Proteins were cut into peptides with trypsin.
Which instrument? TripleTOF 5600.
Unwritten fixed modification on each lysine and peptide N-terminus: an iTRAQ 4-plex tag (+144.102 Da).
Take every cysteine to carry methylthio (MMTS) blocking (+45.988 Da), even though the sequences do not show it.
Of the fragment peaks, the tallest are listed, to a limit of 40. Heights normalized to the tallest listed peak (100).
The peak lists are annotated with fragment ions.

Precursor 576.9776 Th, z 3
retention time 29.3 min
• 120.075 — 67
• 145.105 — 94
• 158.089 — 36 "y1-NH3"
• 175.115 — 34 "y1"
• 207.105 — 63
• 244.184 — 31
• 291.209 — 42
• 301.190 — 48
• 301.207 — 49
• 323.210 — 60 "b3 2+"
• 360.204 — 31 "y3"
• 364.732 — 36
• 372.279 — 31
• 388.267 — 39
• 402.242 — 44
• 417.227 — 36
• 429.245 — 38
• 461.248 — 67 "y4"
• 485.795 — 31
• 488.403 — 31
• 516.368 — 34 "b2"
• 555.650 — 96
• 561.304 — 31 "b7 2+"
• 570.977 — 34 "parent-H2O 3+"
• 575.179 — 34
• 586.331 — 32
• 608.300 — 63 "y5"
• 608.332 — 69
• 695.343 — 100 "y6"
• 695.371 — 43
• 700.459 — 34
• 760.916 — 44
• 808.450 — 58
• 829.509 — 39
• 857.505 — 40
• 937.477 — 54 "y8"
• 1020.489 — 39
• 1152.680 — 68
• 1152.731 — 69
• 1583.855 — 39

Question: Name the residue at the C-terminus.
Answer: That is arginine (R).

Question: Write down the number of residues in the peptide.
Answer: It has 12 residues.

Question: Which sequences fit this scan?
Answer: VKEM[Oxidation]ELSFTQGR - 99%

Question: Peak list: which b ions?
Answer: b2, b3 and b7.

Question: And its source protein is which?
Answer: GPI transamidase component Gpi16 subunit family protein (At3g07140, A0A384K908), residues 81 to 92 (not unique: other genes encoding it, 2).

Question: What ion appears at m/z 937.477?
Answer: That peak, m/z 937.477, is y8: the last 8 residues (ELSFTQGR), charge 1+.